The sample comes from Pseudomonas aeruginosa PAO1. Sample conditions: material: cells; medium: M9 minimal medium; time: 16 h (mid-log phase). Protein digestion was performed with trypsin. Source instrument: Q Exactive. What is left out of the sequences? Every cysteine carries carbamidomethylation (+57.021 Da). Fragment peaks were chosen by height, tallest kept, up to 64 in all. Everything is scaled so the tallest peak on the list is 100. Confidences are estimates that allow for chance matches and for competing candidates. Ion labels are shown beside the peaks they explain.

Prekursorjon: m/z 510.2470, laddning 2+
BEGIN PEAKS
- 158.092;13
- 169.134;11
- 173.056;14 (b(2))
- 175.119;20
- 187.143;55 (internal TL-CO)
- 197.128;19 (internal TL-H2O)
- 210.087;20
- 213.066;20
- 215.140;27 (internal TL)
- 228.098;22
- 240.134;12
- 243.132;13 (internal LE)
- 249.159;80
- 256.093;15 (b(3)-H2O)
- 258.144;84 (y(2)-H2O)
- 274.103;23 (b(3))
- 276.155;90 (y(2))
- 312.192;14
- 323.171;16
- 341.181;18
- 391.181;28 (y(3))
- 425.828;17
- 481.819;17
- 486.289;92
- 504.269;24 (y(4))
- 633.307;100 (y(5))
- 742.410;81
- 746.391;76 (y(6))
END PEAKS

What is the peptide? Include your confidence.
DGTLEIDEK
Conf.: confident, 99%

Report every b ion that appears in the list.
b2 and b3.